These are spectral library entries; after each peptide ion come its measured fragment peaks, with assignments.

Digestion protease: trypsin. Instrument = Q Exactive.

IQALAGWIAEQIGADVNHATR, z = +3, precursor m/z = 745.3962
101.071 | 9 Q immonium
102.055 | 5 E immonium
120.081 | 5
129.066 | 4 internal-AG
131.118 | 43
136.075 | 6
157.133 | 9 internal-AL-CO
159.091 | 16 W immonium
175.119 | 11 y1
185.128 | 15 internal-AL
197.128 | 4
200.102 | 14 internal-QA
201.087 | 9 internal-AE
208.096 | 8
214.155 | 7 a2
225.123 | 22 b2-NH3
242.150 | 51 b2
244.108 | 10 internal-GW
313.187 | 24 b3
315.145 | 5 internal-AGW
347.203 | 7 y3
357.192 | 7 internal-GWI
367.197 | 5
384.224 | 12 internal-QALA
386.181 | 7
390.132 | 4
398.275 | 6 a4
400.234 | 10
424.218 | 8
426.271 | 8 b4
428.228 | 18 internal-LAGW
442.228 | 9 internal-IAEQ
454.243 | 4
470.732 | 4 y9²⁺
471.274 | 12
484.261 | 9 y4
497.305 | 4 b5
499.264 | 18
557.271 | 4
574.251 | 5
582.301 | 5 y11-H2O²⁺
582.793 | 4 y11-NH3²⁺
584.360 | 5
598.305 | 14 y5
610.298 | 6
612.352 | 9
626.327 | 5
628.311 | 5
691.343 | 5 y13²⁺
697.371 | 13 y6
740.411 | 4 b7
812.402 | 13 y7
869.440 | 10 y16²⁺
883.436 | 14 y8
904.955 | 7 y17²⁺
923.440 | 4 y9-NH3
940.458 | 100 y9
997.013 | 7 y19²⁺
1053.542 | 36 y10
1164.578 | 7 y11-NH3
1181.601 | 17 y11
1310.641 | 13 y12
1381.679 | 23 y13
1494.762 | 6 y14
Probability: 99%

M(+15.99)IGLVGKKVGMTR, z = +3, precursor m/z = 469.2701
104.053 | 9 M immonium
108.004 | 7
110.071 | 11
120.080 | 11
122.227 | 7
124.112 | 7
127.604 | 11
129.102 | 100
130.032 | 10
130.086 | 7
139.470 | 11
141.102 | 12
143.117 | 20 internal-IG-CO
146.028 | 11
148.042 | 8
169.133 | 73
171.112 | 16 internal-IG
175.119 | 20 y1
185.163 | 14
186.123 | 42 internal-GK
197.128 | 8 b2-CH4SO
197.229 | 10
215.138 | 12
217.136 | 18
220.413 | 12
233.132 | 95 a2
233.560 | 8
241.075 | 9
247.944 | 12
261.127 | 7 b2
263.668 | 8
280.966 | 13
299.994 | 11
321.062 | 21
344.380 | 20
344.426 | 10
370.387 | 25
390.258 | 7
399.396 | 12
399.456 | 7
407.206 | 7 y3
413.286 | 7 internal-VGKK
423.586 | 13
432.015 | 15
438.755 | 16 y8²⁺
442.259 | 13
447.939 | 13 p-CH4SO³⁺
464.227 | 84 y4
488.290 | 28 y9²⁺
510.416 | 9
544.831 | 8 y10²⁺
563.295 | 97 y5
573.343 | 98 y11²⁺
578.357 | 10
581.343 | 10
592.333 | 8
612.273 | 8
629.883 | 9 y12²⁺
630.385 | 9 y12²⁺ M+1
634.881 | 21
691.393 | 21 y6
693.414 | 8
822.456 | 7
876.503 | 27 y8
Probability: 99%

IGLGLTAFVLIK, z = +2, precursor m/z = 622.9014
102.055 | 8
120.081 | 15 F immonium
129.102 | 32 y1-H2O
130.065 | 5
130.086 | 39 y1-NH3
136.075 | 6
147.112 | 67 y1
157.133 | 72
159.091 | 5
171.112 | 5 b2
175.118 | 6
183.112 | 5
183.149 | 12
185.128 | 45
185.164 | 6
199.180 | 100
200.139 | 15
201.087 | 4
201.123 | 5
211.144 | 9
213.087 | 8
215.140 | 4
227.175 | 35
228.134 | 15 internal-GLG
228.174 | 5
233.639 | 4
241.082 | 5
246.181 | 17
281.048 | 4
300.109 | 4
315.174 | 10
341.218 | 27 b4
344.500 | 9
370.500 | 8
375.224 | 6
393.250 | 9
411.262 | 10
426.306 | 6
448.288 | 5
474.290 | 7
506.332 | 5
509.816 | 5
524.344 | 14
566.358 | 8 y11²⁺
603.333 | 8
663.406 | 8
731.395 | 11
773.466 | 6
791.502 | 49 y7
802.430 | 13
858.545 | 7
886.537 | 22
890.532 | 9
904.584 | 20 y8
913.448 | 4
931.470 | 13
971.624 | 16
999.619 | 28
1001.608 | 9
1018.624 | 79
1060.514 | 12
1070.694 | 24 a11
1098.686 | 18 b11
1131.710 | 13 y11
Probability: 95%

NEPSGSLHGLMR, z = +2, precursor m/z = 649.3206
102.055 | 22 E immonium
103.815 | 14
108.009 | 12
112.050 | 14
112.462 | 10
117.196 | 12
122.235 | 13
127.606 | 14
127.617 | 9
129.102 | 20
130.086 | 12
133.348 | 13
136.075 | 13
139.471 | 24
146.033 | 15
147.112 | 19
153.070 | 9
156.125 | 9
157.096 | 11
157.133 | 26
160.628 | 9
173.091 | 10
175.119 | 20 y1
181.060 | 11
185.054 | 11
185.091 | 11
185.127 | 14
187.004 | 9
197.231 | 9
197.251 | 11
199.071 | 27
208.107 | 11
208.340 | 10
208.361 | 13
216.098 | 52 a2
220.415 | 10
220.438 | 15
226.082 | 20 b2-H2O
233.596 | 12
244.093 | 15 b2
246.181 | 8
247.940 | 9
247.968 | 14
263.707 | 13
280.993 | 18
300.037 | 23
321.084 | 31
344.419 | 56
365.219 | 12
370.404 | 41
399.446 | 35
432.041 | 26
468.780 | 19
476.265 | 25 y4
510.424 | 12
527.774 | 69 y10²⁺
557.879 | 12
613.324 | 40 y5
630.321 | 15
631.321 | 28
870.457 | 24 y8
957.494 | 29 y9
958.479 | 9
1054.544 | 100 y10
Probability: 99%